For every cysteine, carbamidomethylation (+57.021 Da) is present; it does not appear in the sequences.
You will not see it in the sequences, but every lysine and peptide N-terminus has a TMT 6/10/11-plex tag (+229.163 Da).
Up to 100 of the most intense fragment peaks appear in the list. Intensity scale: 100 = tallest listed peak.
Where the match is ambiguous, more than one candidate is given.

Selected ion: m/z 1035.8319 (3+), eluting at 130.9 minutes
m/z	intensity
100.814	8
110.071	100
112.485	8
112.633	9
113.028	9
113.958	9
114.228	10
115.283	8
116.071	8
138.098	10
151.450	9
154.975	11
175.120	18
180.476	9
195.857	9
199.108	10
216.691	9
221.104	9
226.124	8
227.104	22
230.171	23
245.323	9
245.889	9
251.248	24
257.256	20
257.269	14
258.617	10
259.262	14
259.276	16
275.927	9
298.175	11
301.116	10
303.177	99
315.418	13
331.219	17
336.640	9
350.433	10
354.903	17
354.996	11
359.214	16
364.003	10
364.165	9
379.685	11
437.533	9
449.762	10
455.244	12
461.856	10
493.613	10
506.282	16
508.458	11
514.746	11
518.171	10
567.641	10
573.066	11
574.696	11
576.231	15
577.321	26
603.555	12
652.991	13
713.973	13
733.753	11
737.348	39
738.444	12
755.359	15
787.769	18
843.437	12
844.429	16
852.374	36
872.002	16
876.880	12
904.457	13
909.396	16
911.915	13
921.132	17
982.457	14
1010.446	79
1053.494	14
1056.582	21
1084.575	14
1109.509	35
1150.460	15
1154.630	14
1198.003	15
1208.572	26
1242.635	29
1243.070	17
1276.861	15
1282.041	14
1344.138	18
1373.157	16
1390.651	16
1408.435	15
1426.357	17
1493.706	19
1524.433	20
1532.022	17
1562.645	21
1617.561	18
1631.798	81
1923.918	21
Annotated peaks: 110.071 = imm. H | 175.120 = y_1 | 230.171 = intact tag | 301.116 = QGD internal | 303.177 = y_2 | 331.219 = a_1 | 359.214 = b_1 | 364.165 = EHP internal | 506.282 = b_2 | 576.231 = PEYGE internal | 577.321 = b_3 | 737.348 = b_4 | 844.429 = y_7 | 852.374 = b_5 | 909.396 = b_6 | 1010.446 = b_7 | 1056.582 = y_9 | 1109.509 = b_8 | 1208.572 = b_9 | 1242.635 = y_11 | 1631.798 = y_14
Potential peptides:
* EFACN[Deamidated]GTVVEHPEYGEVIQLQGDQR (99%)
Intensity explained: 42%
Source protein: Translation initiation factor 1 (MGAL_10B017750, A0A8B6D593)
Residues: 68-92
Measured neutral mass: 3104.474 Da
Stretches of unproven order: E10-H11, P12-Y14, G15-E16, V17-I18, Q19-D23

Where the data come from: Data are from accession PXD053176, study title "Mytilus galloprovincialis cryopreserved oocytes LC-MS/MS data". The sample was sourced from Mytilus galloprovincialis. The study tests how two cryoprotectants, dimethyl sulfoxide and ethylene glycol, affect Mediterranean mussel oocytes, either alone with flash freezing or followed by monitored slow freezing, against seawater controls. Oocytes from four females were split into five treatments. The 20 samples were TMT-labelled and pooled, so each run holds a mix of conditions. Sample conditions: material: oocytes; multiplexed conditions: seawater control, DMSO 1.5 M, ethylene glycol 1.5 M, each cryoprotectant with flash freezing or monitored slow freezing; fraction: 2. Proteins were proteolysed with trypsin. Instrument of acquisition: LTQ Orbitrap Elite.